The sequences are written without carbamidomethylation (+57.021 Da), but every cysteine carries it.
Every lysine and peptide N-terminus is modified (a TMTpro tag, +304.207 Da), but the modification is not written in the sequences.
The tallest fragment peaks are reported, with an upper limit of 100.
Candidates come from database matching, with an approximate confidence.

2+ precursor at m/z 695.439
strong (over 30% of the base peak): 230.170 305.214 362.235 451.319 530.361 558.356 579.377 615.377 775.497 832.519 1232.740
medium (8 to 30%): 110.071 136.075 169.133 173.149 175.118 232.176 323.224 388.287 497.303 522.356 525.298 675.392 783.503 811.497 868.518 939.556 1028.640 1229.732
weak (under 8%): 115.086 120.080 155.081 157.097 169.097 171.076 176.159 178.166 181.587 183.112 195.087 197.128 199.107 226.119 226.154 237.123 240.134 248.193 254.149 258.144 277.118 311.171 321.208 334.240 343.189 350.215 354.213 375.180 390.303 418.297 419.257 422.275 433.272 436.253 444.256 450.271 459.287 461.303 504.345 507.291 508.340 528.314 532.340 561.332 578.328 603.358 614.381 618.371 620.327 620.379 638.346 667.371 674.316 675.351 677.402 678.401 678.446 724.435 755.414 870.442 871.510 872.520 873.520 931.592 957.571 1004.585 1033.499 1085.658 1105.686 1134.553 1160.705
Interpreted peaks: y(1) = 451.32, y(2) = 522.36, y(3) = 579.38, y(4) = 678.45, y(5) = 775.50, y(6) = 832.52, y(7) = 931.59, y(8) = 1028.64, b(1) = 362.24, b(2) = 459.29, b(3) = 558.36, b(4) = 615.38, b(6) = 811.50, b(7) = 868.52, b(8) = 939.56, y(2)-H2O = 504.35, a(1) = 334.24, a(3) = 530.36, a(6) = 783.50, int. GP = 155.08, int. VG = 157.10, int. PV-CO = 169.13, int. PV = 197.13, int. PVG = 254.15, int. GPVG = 311.17, int. PVGPV = 450.27, int. PVGPVG = 507.29, cleaved tag = 305.21
First choice: GPVGPVGAK
Confidence: very high
Alternatives: none
Calculated monoisotopic mass: 1388.8637 Da
Intensity explained: 51%
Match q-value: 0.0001
Source protein: Collagen alpha-1(X) chain (Col10a1, Q05306)
Organism: Mus musculus
Neutral mass: 1388.863 Da

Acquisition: The sample derives from Mus musculus. Conditions of this sample: material: chondrocytes; extract: total protein (unenriched); fraction: 12. Proteins were cut into peptides with trypsin. The mass spectrometer was Orbitrap Fusion Lumos.